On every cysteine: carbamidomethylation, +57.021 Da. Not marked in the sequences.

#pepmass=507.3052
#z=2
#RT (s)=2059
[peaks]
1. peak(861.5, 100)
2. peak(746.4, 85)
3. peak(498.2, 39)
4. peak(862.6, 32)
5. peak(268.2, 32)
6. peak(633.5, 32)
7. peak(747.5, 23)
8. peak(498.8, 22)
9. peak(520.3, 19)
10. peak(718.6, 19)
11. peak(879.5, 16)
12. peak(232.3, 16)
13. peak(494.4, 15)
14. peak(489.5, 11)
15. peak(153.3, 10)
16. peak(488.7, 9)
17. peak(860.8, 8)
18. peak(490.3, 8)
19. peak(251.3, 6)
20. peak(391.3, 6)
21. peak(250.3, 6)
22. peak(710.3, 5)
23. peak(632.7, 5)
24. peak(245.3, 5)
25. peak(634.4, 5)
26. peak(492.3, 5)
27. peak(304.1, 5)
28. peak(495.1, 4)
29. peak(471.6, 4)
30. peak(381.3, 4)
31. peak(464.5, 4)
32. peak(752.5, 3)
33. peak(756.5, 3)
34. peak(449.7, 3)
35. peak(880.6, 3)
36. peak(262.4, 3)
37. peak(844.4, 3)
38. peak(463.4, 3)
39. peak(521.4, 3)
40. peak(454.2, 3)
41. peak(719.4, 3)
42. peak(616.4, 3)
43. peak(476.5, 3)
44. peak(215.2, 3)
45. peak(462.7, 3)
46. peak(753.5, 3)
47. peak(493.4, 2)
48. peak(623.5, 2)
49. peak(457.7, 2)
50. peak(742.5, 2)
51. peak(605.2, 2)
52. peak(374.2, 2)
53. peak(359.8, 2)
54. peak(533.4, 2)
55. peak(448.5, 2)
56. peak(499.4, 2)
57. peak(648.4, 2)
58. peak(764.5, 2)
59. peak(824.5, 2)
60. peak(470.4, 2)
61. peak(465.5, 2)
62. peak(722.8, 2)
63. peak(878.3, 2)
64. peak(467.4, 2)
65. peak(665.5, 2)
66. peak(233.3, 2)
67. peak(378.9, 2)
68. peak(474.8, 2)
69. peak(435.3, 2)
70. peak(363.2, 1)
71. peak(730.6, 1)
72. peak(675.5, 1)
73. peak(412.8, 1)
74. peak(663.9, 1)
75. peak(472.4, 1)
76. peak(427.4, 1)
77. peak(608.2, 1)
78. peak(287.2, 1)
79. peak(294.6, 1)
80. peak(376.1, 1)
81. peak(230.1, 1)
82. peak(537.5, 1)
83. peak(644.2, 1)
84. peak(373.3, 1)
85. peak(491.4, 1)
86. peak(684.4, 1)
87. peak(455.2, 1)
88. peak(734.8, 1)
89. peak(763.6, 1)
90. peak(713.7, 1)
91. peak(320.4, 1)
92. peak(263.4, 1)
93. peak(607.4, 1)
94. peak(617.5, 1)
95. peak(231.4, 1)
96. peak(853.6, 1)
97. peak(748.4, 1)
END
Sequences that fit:
#1 VR[+6.0201]EELIDK[+6.0201] (very strong)
Formula: C31[13C]12H76N12O15 | Theoretical neutral mass: 1012.5956 Da | Bonds covered: 6 of 7 | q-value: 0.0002 | From protein: Isoleucine--tRNA ligase, cytoplasmic (Iars1, Q8BU30) | Position in protein: 809-816 | Species: Mus musculus | Neutral mass: 1012.596 Da | Residues the ladder does not order: V1-R2
Annotated peaks:
y1	153.3
b2-17	245.3
y2-18	250.3
b2	262.4
y2	268.2
b3-17	374.2
y3	381.3
b3	391.3
a4	492.3
y4	494.4
precursor-18^2+	498.2
b4	520.3
b4 iso1	521.4
b5-17	616.4
b5-17 iso1	617.5
y5	623.5
b5	633.5
b5 iso1	634.4
a6	718.6
b6	746.4
b6 iso1	747.5
y6	752.5
b7	861.5
b7 iso1	862.6

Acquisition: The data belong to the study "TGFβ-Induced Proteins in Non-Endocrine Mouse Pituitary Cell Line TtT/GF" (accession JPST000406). Sample source (organism): Mus musculus. Sample details: strain: TtT/GF; material: cultured cells; silac mix: vehicle (light) and TGFβ (heavy); fraction: fraction 5. Digestion: trypsin. Instrument: LTQ Orbitrap. Expect fragment mass errors of up to 0.5 m/z.